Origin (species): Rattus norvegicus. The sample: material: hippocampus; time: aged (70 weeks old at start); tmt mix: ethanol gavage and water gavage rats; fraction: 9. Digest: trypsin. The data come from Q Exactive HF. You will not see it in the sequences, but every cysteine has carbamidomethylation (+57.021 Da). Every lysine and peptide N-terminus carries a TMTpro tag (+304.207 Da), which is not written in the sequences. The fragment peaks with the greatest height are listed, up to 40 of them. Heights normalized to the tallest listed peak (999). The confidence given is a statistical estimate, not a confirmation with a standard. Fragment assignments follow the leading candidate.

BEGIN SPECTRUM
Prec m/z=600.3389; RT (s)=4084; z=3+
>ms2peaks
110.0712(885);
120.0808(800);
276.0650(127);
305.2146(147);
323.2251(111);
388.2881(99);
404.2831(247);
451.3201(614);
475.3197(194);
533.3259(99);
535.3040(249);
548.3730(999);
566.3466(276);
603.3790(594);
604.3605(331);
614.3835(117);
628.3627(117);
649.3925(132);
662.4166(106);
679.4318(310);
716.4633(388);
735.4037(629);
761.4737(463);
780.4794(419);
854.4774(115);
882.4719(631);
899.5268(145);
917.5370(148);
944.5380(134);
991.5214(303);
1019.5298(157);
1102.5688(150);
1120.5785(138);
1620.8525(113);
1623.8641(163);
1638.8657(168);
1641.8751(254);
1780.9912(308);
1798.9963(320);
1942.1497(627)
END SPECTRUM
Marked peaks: 451.3201 is y1 +K, 566.3466 is y2 +D, 679.4318 is y3 +L, 780.4794 is y4 +T, 917.5370 is y5 +H, 404.2831 is b1 +V, 533.3259 is b2 +E, 604.3605 is b3 +A, 735.4037 is b4 +M, 882.4719 is b5 +F, 1019.5298 is b6 +H, 1120.5785 is b7 +T, 899.5268 is y5-H2O, 1102.5688 is b7-H2O, 854.4774 is a5, 1798.9963 is precursor, 110.0712 is Imm-H, 120.0808 is Imm-F, 305.2146 is whole tag
Match: VEAMFHTLDK (very strong, 99%)
PTMs: only the fixed ones | Molecular formula: C69[13C]14H133N15[15N]4O22S | Monoisotopic mass: 1797.9944 Da | Precursor error: +0.2 ppm | Cleavages seen: 9 of 9 | Protein match: Metabotropic glutamate receptor 1 (Grm1, P23385) | Position in protein: 79-88 | Species: Rattus norvegicus | Residues whose order the peaks leave open: none